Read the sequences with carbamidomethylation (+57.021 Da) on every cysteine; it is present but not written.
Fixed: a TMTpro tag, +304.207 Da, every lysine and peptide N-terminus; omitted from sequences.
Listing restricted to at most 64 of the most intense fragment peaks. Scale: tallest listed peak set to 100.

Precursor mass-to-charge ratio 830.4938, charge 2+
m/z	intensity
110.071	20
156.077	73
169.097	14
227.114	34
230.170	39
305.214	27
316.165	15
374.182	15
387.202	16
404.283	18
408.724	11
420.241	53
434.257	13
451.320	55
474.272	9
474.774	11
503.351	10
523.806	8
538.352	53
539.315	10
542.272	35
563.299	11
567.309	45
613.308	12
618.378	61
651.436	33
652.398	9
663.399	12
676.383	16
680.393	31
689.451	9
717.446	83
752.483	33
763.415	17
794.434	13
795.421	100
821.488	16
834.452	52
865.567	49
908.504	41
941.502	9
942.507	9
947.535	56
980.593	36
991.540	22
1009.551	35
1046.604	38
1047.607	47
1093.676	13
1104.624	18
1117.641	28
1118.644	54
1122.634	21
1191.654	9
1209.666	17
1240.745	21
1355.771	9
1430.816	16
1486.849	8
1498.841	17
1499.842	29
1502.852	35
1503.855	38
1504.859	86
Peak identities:
cleaved tag: 305.214
b_1: 420.241
y_1: 451.320
y_2: 538.352
a_2: 539.315
b_2: 567.309
y_3: 651.436
a_3: 652.398
b_3: 680.393
y_4: 752.483
b_4: 795.421
parent-18^2: 821.488
y_5: 865.567
b_5: 908.504
y_6: 980.593
b_6-18: 991.540
b_6: 1009.551
y_7: 1093.676
b_7-18: 1104.624
b_7: 1122.634
b_8-18: 1191.654
b_8: 1209.666
y_8: 1240.745
Putative peptide: DFIDLTLSK
How sure: 0.99
Modified residues: only the fixed ones | Elemental formula: C64[13C]14H128N12[15N]4O22 | Theoretical neutral mass: 1658.9740 Da | Precursor error: -0.6 ppm | Cleavages seen: 8 of 8 | Precursor neutral mass: 1658.973 Da | Order not fixed by the main ion series: none

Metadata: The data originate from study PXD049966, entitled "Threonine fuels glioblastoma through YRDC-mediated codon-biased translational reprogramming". Taxonomy: Homo sapiens. Recorded for this sample: strain: GSC456; material: glioblastoma stem cells; health: glioblastoma; fraction: 04. Digestion protease: trypsin. The fragmentation method was HCD, and the measurements were made on Orbitrap Fusion Lumos.